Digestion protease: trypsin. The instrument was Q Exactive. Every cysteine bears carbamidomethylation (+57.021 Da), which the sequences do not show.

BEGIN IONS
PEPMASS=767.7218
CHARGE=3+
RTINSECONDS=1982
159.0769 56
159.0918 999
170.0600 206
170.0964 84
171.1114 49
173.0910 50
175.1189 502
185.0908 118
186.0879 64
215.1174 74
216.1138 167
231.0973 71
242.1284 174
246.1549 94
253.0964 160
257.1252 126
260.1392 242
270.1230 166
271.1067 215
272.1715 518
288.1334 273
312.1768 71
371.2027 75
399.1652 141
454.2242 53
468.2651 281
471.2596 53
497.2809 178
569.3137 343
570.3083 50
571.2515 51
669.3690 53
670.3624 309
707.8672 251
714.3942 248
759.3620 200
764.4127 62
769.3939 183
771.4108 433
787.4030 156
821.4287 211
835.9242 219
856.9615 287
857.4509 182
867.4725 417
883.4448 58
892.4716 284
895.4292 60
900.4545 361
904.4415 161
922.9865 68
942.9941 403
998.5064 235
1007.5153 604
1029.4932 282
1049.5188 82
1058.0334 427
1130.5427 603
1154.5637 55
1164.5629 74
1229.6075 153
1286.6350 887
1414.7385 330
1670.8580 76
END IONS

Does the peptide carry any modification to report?
Nope.

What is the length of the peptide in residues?
A total of 21 residues.

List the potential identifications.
{"WTETAANIKGVTEETTTGVHR": "99%"}

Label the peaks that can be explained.
159.08: internal-TG | 159.09: Imm-W | 173.09: internal-TA | 175.12: y1 | 186.09: internal-AN | 231.10: internal-TE | 257.13: internal-AAN | 260.14: a2 | 270.12: b2-H2O | 288.13: b2 | 312.18: y2 | 399.17: b3-H2O | 468.27: y4 | 569.31: y5 | 571.25: b5-H2O | 670.36: y6 | 707.87: y13++ | 764.41: y14++ | 771.41: y7 | 821.43: y15++ | 856.96: y16++ | 892.47: y17++ | 900.45: y8 | 942.99: y18++ | 998.51: b9-NH3 | 1007.52: y19++ | 1029.49: y9 | 1049.52: y20-NH3++ | 1058.03: y20++ | 1130.54: y10 | 1229.61: y11 | 1286.64: y12 | 1414.74: y13